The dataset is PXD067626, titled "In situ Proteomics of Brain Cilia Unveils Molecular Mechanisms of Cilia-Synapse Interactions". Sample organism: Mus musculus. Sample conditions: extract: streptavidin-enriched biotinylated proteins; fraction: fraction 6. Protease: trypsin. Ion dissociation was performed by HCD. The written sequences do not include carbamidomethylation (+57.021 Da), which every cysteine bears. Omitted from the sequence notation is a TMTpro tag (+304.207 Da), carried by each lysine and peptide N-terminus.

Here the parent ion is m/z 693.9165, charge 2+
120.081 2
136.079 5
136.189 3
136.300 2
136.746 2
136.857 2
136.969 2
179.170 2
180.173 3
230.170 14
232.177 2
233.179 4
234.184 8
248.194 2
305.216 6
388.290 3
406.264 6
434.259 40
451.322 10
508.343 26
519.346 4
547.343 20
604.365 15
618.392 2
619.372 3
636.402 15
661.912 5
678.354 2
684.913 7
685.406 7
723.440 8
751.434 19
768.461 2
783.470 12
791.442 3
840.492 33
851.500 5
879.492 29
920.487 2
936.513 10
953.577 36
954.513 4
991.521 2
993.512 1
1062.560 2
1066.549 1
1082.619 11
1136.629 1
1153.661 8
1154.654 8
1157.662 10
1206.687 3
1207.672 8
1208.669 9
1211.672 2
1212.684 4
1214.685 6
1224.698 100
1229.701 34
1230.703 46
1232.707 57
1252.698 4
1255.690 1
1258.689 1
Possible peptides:
#1 ELGFQGK, very strong, 99%
PTMs: only the fixed ones
Molecular formula: C51[13C]14H105N11[15N]4O17
Calculated mass: 1385.8164 Da
Share of listed intensity explained: 44%
Precursor neutral mass: 1385.818 Da
Peak labels:
120.081 2 F immonium
136.079 5 ?
136.189 3 ?
136.300 2 ?
136.746 2 ?
136.857 2 ?
136.969 2 ?
179.170 2 ?
180.173 3 ?
230.170 14 ?
232.177 2 ?
233.179 4 ?
234.184 8 ?
248.194 2 ?
305.216 6 tag ion
388.290 3 ?
406.264 6 a1
434.259 40 b1
451.322 10 y1
508.343 26 y2
519.346 4 a2
547.343 20 b2
604.365 15 b3
618.392 2 y3-H2O
619.372 3 y3-NH3
636.402 15 y3
661.912 5 ?
678.354 2 ?
684.913 7 prec-H2O++
685.406 7 prec-NH3++
723.440 8 a4
751.434 19 b4
768.461 2 ?
783.470 12 y4
791.442 3 ?
840.492 33 y5
851.500 5 a5
879.492 29 b5
920.487 2 ?
936.513 10 b6
953.577 36 y6
954.513 4 ?
991.521 2 ?
993.512 1 ?
1062.560 2 ?
1066.549 1 ?
1082.619 11 ?
1136.629 1 ?
1153.661 8 ?
1154.654 8 ?
1157.662 10 ?
1206.687 3 ?
1207.672 8 ?
1208.669 9 ?
1211.672 2 ?
1212.684 4 ?
1214.685 6 ?
1224.698 100 ?
1229.701 34 ?
1230.703 46 ?
1232.707 57 ?
1252.698 4 ?
1255.690 1 ?
1258.689 1 ?